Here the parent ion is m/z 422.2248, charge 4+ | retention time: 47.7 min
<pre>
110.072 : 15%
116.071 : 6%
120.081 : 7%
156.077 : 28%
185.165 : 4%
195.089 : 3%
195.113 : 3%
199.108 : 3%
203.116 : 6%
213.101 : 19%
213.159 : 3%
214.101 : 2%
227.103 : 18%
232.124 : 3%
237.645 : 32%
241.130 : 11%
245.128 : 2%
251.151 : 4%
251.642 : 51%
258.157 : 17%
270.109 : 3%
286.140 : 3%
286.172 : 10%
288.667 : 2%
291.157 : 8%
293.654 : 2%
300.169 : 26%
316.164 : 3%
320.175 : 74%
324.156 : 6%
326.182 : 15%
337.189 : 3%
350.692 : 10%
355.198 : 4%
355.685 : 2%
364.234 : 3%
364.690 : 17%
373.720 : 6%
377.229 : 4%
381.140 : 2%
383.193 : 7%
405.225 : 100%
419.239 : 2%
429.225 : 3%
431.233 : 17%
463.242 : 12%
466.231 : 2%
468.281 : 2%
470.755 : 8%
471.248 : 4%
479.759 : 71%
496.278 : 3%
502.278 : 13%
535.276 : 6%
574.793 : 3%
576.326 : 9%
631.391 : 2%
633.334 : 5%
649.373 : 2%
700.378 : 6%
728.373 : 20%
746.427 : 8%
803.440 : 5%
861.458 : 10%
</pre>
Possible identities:
* TRFPPEPN[+0.9840]GILHIGH	0.99
Elemental formula: C77H116N22O21 | Calculated mass: 1684.8685 Da | Precursor mass error: +0.9 ppm | Intensity explained: 85% | Source protein: Glutamine--tRNA ligase (QARS1, P47897) | Taxon: Homo sapiens
Explained peaks:
- 110.072: imm(H)
- 120.081: imm(F)
- 156.077: y1
- 195.089: y2-H2O
- 195.113: int(PP)
- 199.108: int(PE-CO)
- 203.116: b3^2
- 213.101: y2
- 227.103: int(PE)
- 232.124: y4^2
- 241.130: b2-NH3
- 245.128: int(FP)
- 251.151: int(LH)
- 251.642: b4^2
- 258.157: b2
- 270.109: int(PN[+0.9840]G)
- 286.140: int(N[+0.9840]GI)
- 288.667: y5^2
- 300.169: b5^2
- 320.175: y9^3
- 324.156: int(PPE)
- 326.182: y3
- 355.685: b6-H2O^2
- 364.234: int(ILH)
- 364.690: b6^2
- 373.720: y7^2
- 377.229: a3
- 383.193: int(PN[+0.9840]GI)
- 405.225: b3
- 431.233: y8^2
- 463.242: y4
- 471.248: y9-NH3^2
- 479.759: y9^2
- 496.278: int(PN[+0.9840]GIL)
- 502.278: b4
- 535.276: y10-H2O^2
- 576.326: y5
- 633.334: int(PN[+0.9840]GILH)
- 700.378: a6
- 728.373: b6
- 746.427: y7
- 861.458: y8

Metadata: Species: Homo sapiens. Fragmentation = HCD.